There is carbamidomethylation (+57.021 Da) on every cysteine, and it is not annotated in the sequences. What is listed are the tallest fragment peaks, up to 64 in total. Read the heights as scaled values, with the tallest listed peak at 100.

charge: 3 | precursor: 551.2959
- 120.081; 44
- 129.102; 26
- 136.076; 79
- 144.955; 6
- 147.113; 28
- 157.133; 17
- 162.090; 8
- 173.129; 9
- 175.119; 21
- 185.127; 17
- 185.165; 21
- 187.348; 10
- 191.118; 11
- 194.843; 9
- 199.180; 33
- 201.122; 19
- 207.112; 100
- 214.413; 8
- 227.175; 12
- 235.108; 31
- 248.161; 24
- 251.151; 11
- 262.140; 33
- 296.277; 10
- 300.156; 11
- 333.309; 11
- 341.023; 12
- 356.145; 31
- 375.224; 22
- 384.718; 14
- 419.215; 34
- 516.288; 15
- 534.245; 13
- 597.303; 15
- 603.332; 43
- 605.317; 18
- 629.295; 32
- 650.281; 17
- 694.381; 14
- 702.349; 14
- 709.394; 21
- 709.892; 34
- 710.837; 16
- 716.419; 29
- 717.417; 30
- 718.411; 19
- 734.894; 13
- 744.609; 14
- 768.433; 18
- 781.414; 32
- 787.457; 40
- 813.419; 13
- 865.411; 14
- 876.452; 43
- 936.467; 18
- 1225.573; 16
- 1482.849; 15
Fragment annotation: y1 +K (147.11); y2 +D (262.14); y3 +I (375.22); y5 +DL (603.33); y6 +L (716.42); y7 +A (787.46); y12 2+ (709.39); b2 +AY (235.11); b6 (702.35); b7 +Y (865.41); b8 +A (936.47); y1-H2O (129.10); a2 (207.11); internal-ALD (300.16); imm Y (136.08); y12 2+ iso1 (709.89)
Best match: AYVRDPYALDLIDK (very high)
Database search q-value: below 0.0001 | Protein: Cyclin-dependent kinase 9 (Cdk9, Q99J95) | Species: Mus musculus | Measured neutral mass: 1650.866 Da

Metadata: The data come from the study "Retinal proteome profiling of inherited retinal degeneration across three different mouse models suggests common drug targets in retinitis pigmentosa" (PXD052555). The sample was sourced from Mus musculus. Sample details: material: retina; genotype: wild type; health: healthy; time: postnatal day 38; setting: dark rearing to postnatal day 28, then cyclic light rearing for 9 days; sex: male. Digestion of the proteins employed trypsin. MS2 spectra: HCD, acquired on Q Exactive.